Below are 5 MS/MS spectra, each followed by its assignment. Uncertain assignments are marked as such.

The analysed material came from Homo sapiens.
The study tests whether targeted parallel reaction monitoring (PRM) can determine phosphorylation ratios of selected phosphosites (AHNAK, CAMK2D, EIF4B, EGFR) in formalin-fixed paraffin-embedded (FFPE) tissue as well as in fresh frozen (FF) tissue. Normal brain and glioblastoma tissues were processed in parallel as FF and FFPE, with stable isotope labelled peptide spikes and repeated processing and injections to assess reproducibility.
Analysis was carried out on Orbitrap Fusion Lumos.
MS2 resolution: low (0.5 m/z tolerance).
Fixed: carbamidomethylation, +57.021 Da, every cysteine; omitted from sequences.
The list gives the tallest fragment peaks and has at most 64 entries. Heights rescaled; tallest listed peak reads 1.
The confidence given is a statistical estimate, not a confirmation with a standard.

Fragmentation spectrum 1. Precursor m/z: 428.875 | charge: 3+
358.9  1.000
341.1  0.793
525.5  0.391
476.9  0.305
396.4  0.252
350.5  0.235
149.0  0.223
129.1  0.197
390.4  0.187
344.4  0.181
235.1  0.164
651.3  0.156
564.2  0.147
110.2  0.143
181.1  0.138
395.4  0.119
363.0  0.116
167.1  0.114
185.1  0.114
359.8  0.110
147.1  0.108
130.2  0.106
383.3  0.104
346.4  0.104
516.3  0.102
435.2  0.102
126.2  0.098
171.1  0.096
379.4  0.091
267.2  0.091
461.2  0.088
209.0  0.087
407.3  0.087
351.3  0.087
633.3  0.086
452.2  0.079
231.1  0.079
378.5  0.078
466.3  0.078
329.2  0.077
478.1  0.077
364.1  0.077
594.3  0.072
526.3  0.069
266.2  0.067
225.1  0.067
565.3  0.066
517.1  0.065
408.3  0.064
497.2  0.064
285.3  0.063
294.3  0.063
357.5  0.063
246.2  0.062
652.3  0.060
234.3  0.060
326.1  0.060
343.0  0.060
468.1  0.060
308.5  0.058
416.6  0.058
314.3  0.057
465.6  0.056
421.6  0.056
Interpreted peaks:
147.1: y1
344.4: y6(2+)
235.1: b2
129.1: y1-18
516.3: y4-17
476.9: y9-98(2+) or y8(2+)
525.5: y10-98(2+) or y9(2+)
396.4: p-98(3+)
Proposed sequence: HPPVS[+79.9663]PGRTEK
P(correct): 95%
Modifications: phosphorylation on S5; Chemical formula: C52H86N17O19P; Measured neutral mass: 1283.603 Da; Residues whose order the peaks leave open: H1-P2, P3-S5, P6-E10

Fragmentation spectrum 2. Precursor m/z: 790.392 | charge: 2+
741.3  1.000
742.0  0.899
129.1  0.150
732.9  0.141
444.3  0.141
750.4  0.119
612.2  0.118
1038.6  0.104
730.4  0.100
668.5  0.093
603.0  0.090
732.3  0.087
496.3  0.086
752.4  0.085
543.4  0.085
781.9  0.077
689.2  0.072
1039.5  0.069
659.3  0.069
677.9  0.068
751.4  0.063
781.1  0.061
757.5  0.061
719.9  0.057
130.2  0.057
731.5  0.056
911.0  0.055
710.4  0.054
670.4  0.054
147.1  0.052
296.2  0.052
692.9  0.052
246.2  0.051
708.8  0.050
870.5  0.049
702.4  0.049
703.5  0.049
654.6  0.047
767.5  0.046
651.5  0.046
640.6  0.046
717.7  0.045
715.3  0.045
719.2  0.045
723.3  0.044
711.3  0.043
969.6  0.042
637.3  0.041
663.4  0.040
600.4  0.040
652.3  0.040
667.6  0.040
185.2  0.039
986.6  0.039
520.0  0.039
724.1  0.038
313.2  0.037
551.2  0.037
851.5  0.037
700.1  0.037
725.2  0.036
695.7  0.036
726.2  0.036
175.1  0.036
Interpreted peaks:
147.1: y1
444.3: y4
496.3: b4
730.4: b6
129.1: y1-18
752.4: y8-98
986.6: y10-98
185.2: b2-18
1038.6: b10-98
668.5: b13-98(2+)
175.1: a2
702.4: a6
612.2: b12-98(2+) or y11-18(2+)
741.3: p-98(2+)
731.5: b6+i
1039.5: b10-98+i
Proposed sequence: TTHRPHPAAS[+79.9663]PSLK
P(correct): 99%
Modifications: phosphorylation on S10; Chemical formula: C65H107N22O22P; Measured neutral mass: 1578.769 Da; Residues whose order the peaks leave open: T1-R4, P5-H6, P7-S10, P11-L13

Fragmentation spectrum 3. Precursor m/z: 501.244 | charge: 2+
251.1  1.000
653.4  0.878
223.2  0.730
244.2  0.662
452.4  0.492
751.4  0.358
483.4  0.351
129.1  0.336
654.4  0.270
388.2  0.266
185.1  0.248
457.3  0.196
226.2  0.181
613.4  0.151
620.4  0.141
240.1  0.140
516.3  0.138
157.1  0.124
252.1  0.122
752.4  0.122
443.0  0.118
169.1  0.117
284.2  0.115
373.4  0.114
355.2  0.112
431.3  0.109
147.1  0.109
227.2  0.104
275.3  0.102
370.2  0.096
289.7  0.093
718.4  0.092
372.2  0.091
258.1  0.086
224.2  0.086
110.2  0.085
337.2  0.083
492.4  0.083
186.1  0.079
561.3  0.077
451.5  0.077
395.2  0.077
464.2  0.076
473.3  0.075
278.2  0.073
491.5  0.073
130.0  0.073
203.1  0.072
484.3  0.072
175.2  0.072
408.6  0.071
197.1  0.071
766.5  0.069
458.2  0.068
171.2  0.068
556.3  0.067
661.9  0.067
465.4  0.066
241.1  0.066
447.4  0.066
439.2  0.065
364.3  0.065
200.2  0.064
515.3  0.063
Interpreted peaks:
147.1: y1
388.2: y4
278.2: y5(2+)
751.4: y7
251.1: b2
447.4: b4
129.1: y1-18
370.2: y4-18
457.3: y5-98
556.3: y6-98
653.4: y7-98
766.5: y8-98
516.3: b5-98
613.4: b6-98
223.2: a2
452.4: p-98(2+)
492.4: p-18(2+)
458.2: y5-98+i
752.4: y7+i
Proposed sequence: HLPVS[+79.9663]PSGK
P(correct): 99%
Modifications: phosphorylation on S5; Chemical formula: C41H69N12O15P; Measured neutral mass: 1000.473 Da; Residues whose order the peaks leave open: H1-L2, P3-V4, P6-G8

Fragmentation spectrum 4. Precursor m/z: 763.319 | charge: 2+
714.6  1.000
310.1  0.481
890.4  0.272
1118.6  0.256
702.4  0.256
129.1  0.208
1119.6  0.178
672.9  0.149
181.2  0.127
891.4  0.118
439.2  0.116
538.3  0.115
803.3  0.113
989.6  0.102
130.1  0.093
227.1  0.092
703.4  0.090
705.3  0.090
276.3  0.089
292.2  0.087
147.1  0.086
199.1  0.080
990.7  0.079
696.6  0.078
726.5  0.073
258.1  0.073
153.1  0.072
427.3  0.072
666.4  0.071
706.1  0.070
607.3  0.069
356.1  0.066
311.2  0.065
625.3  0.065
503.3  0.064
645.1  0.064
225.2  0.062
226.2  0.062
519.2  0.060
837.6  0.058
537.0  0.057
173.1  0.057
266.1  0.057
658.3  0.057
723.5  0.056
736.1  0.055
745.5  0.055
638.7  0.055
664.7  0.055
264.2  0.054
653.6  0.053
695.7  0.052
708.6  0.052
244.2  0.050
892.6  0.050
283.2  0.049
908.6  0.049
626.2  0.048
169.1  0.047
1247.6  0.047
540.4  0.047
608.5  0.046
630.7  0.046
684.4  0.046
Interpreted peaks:
147.1: y1
276.3: y2
702.4: y6
803.3: y7
890.4: y8
989.6: y9
1118.6: y10
1247.6: y11
672.9: y12(2+)
723.5: b6
129.1: y1-18
258.1: y2-18
684.4: y6-18
181.2: b2-98
310.1: b3-98
439.2: b4-98
519.2: b4-18
538.3: b5-98
625.3: b6-98
705.3: b6-18
726.5: b7-98
714.6: p-98(2+)
703.4: y6+i
891.4: y8+i
990.7: y9+i
1119.6: y10+i
Proposed sequence: T[+79.9663]PEEVSTPAEEEK
P(correct): 99%
Modifications: phosphorylation on T1; Chemical formula: C60H97N14O30P; Measured neutral mass: 1524.623 Da; Residues whose order the peaks leave open: P8-E11

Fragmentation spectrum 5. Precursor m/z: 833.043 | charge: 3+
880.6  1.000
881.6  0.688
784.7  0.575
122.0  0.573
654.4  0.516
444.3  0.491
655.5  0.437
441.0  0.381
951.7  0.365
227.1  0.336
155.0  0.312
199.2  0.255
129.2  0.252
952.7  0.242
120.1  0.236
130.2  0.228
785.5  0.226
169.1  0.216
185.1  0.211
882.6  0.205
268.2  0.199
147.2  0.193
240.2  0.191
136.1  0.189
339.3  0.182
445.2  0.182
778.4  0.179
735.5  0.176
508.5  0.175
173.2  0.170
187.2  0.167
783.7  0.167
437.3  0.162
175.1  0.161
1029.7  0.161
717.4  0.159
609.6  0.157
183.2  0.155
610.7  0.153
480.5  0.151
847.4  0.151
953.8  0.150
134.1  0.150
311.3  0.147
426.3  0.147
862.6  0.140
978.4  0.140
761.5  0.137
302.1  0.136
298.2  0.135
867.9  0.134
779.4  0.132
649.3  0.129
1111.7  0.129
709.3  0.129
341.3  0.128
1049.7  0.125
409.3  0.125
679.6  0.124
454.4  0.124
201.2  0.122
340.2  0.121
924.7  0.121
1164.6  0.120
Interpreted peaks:
147.2: y1
444.3: y4
654.4: y6
880.6: y8
951.7: y9
649.3: b5
778.4: b6
717.4: b13(2+)
129.2: y1-18
426.3: y4-18
862.6: y8-18
169.1: b2-17
441.0: y8(2+) or b8-98(2+)
978.4: b8 or b19-98(2+)
445.2: y4+i
881.6: y8+i
952.7: y9+i
Proposed sequence: KGS[+79.9663]S[+79.9663]EESLGEDPGLAPEPLPTVK
P(correct): 75%
Next best: KGS[+79.9663]SEES[+79.9663]LGEDPGLAPEPLPTVK (prob. 10%); KGSS[+79.9663]EES[+79.9663]LGEDPGLAPEPLPTVK (prob. 10%)
The fragments leave the site open.
Measured neutral mass: 2496.107 Da